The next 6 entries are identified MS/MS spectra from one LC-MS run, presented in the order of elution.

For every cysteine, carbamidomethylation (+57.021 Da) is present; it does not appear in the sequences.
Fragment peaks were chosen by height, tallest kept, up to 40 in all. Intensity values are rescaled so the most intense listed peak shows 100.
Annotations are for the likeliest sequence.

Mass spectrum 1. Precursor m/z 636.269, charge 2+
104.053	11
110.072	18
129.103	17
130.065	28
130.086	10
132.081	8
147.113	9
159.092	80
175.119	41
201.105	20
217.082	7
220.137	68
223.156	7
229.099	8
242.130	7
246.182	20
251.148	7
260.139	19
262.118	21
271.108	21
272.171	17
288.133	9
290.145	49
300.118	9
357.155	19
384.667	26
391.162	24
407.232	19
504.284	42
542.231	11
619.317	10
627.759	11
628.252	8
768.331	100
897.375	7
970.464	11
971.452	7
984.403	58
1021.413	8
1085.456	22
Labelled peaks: y1 (175.119), y2 (290.145), y4 (542.231), y6 (768.331), y6++ (384.667), y7 (897.375), y8 (984.403), y9 (1085.456), b2 (288.133), b3-H2O (357.155), a2 (260.139), precursor-NH3++ (627.759), int SE (217.082), Imm-H (110.072), Imm-W (159.092)
Sequence: WTSEPEHDDR 99%
Molecular formula: C53H74N16O21
Calculated monoisotopic mass: 1270.5214 Da
Share of listed intensity explained: 53%
Order not fixed by the main ion series: P5-E6, H7-D8

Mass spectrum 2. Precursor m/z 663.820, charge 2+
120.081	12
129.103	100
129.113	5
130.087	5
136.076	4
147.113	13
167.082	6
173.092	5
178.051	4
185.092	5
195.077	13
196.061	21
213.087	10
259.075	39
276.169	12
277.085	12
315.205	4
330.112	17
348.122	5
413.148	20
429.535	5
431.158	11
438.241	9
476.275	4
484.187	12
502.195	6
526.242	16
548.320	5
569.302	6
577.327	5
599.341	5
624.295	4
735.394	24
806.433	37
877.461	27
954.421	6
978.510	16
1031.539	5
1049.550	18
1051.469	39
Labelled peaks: y1 (147.113), y4 (438.241), y6 (624.295), y9 (954.421), y10 (1051.469), y10++ (526.242), b2 (276.169), y1-H2O (129.103), y1-NH3 (130.087), Imm-F (120.081), Imm-Y (136.076)
Sequence: FKPSDQADGYAK 90%
Molecular formula: C59H87N15O20
Calculated monoisotopic mass: 1325.6252 Da
Share of listed intensity explained: 38%
Order not fixed by the main ion series: F1-K2, S4-Q6, A7-D8, G9-A11

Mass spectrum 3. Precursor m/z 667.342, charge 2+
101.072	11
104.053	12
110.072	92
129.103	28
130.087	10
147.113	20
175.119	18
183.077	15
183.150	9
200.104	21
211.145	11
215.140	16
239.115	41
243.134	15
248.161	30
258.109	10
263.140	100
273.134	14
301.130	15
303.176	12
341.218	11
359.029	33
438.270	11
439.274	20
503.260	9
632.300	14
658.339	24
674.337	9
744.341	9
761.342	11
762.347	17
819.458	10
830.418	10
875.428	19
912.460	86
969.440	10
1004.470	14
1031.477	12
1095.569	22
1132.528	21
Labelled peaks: y1 (147.113), y2 (248.161), y9 (819.458), y11 (1095.569), b2 (239.115), b7 (744.341), y1-H2O (129.103), y1-NH3 (130.087), b10-H2O (969.440), precursor-H2O++ (658.339), int GAA (200.104), Imm-H (110.072)
Sequence: HTFETGAAATVTK 90%
Molecular formula: C58H92N16O20
Calculated monoisotopic mass: 1332.6674 Da
Share of listed intensity explained: 37%
Order not fixed by the main ion series: H1-T2, F3-E4, T5-A7, A8-V11

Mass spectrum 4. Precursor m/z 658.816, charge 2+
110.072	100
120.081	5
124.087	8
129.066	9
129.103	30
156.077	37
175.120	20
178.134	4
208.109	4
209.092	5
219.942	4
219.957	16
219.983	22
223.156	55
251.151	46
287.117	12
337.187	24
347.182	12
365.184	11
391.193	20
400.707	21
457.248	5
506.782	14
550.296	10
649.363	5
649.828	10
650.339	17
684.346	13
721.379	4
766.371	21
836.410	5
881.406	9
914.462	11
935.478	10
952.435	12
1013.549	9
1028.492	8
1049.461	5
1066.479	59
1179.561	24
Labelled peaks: y1 (175.120), y3 (391.193), y6 (766.371), y7 (881.406), y8 (952.435), y9 (1066.479), y10 (1179.561), b2 (251.151), y9-NH3 (1049.461), b3-H2O (347.182), a2 (223.156), Imm-H (110.072), Imm-F (120.081)
Sequence: HLNADFLDSER 99%
Molecular formula: C56H85N17O20
Calculated monoisotopic mass: 1315.6157 Da
Share of listed intensity explained: 54%
Order not fixed by the main ion series: F6-D8, S9-E10

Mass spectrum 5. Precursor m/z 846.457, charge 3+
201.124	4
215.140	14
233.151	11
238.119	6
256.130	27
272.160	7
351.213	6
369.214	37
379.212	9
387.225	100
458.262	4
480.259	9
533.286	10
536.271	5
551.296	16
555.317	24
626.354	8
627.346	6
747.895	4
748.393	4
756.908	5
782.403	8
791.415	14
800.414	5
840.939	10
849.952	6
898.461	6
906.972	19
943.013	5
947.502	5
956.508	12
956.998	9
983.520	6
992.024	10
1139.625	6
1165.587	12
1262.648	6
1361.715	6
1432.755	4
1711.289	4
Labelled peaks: y2 (233.151), y4 (387.225), y5 (458.262), y6 (555.317), y7 (626.354), b4 (379.212), b5 (480.259), b6 (551.296), b12 (1139.625), b13++ (627.346), b16++ (756.908), b17++ (800.414), b18++ (849.952), b19++ (906.972), b20++ (956.508), b21++ (992.024), y2-H2O (215.140), y3-H2O (272.160), y4-H2O (369.214), b6-H2O (533.286), b16-H2O++ (747.895), b16-NH3++ (748.393), b17-H2O++ (791.415), b18-H2O++ (840.939), b19-NH3++ (898.461), b20-H2O++ (947.502), b21-NH3++ (983.520), a4 (351.213), int PGT-H2O (238.119), int PGT (256.130)
Sequence: GAIHTAPLAGHINSATSVNVAPAPGTL 99%
Molecular formula: C111H181N33O35
Calculated monoisotopic mass: 2536.3398 Da
Share of listed intensity explained: 86%
Order not fixed by the main ion series: G1-H4, P7-I12, S14-T16, P24-G25, T26-L27

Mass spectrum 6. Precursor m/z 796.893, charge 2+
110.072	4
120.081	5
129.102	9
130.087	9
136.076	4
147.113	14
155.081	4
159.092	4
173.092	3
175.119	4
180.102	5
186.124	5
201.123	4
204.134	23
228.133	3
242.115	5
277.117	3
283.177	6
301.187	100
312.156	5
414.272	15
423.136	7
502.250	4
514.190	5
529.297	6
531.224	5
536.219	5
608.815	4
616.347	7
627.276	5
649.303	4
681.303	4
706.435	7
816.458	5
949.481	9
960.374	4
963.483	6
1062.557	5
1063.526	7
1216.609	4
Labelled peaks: y1 (147.113), y2 (204.134), y3 (301.187), y4 (414.272), y8 (949.481), y9 (1062.557), y1-H2O (129.102), y1-NH3 (130.087), y2-H2O (186.124), y3-H2O (283.177), b5-NH3 (514.190), b6-NH3 (627.276), int PG (155.081), int NI (228.133), int CDF (423.136), int ICDF (536.219), Imm-F (120.081)
Sequence: SSQNNICDFLLPGK 90%
Molecular formula: C68H109N19O23S
Calculated monoisotopic mass: 1591.7664 Da
Share of listed intensity explained: 68%
Order not fixed by the main ion series: S1-N5, C7-L10

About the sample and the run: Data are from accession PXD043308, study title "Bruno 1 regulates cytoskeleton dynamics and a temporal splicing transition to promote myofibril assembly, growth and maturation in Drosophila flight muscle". The sample was obtained from Drosophila melanogaster. Proteolysis: trypsin. How were the spectra acquired? On Q Exactive HF, using HCD.